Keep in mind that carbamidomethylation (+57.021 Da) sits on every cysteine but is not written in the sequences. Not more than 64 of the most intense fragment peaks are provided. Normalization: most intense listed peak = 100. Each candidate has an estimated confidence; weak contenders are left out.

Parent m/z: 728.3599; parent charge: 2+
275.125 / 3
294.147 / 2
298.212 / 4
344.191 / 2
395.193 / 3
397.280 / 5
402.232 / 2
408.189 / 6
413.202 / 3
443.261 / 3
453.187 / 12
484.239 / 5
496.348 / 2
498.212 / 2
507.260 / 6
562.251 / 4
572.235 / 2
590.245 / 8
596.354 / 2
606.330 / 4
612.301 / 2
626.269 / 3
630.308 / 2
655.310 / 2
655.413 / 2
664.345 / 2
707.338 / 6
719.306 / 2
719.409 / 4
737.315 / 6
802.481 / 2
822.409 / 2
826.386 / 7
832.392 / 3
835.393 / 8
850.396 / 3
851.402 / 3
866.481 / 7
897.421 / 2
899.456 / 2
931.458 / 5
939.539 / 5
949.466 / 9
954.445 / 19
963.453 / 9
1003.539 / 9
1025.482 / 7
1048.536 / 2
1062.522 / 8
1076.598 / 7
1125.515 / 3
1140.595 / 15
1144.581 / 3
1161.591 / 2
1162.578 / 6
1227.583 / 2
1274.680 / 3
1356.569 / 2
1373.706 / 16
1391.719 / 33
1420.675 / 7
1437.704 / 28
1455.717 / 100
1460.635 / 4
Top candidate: EWHHFLVVNM[Oxidation]K
Conf.: 99%
Modifications: oxidation on M10; Elemental formula: C68H98N18O16S; Precursor error: -5.2 ppm; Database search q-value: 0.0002; Observed mass: 1454.705 Da; Order not shown by the fragments: E1-W2
Identified fragments: y2 (294.147); y3 (408.189); y4 (507.260); y5 (606.330); y6 (719.409); y7 (866.481); y8 (1003.539); y9 (1140.595); b3 (453.187); b4 (590.245); b5 (737.315); b6 (850.396); b7 (949.466); b8 (1048.536); b9 (1162.578); b10++ (655.310); y3-CH4SO (344.191); y4-CH4SO (443.261); y6-CH4SO (655.413); y7-CH4SO (802.481); y8-CH4SO (939.539); y9-CH4SO (1076.598); b4-H2O (572.235); b5-H2O (719.306); b6-H2O (832.392); b7-H2O (931.458); a4 (562.251); a6 (822.409); precursor (1455.717); b6 isotope (851.402)

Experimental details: Organism: Mus musculus. Sample details: treatment: proximity-dependent biotinylation of Lima1 interactors; extract: anti-biotin antibody enrichment of biotinylated peptides. Peptides were produced with trypsin as the protease. The instrument was timsTOF Pro. These are deconvoluted peaks, so an ion of higher charge, the precursor included, can appear at its 1+ m/z.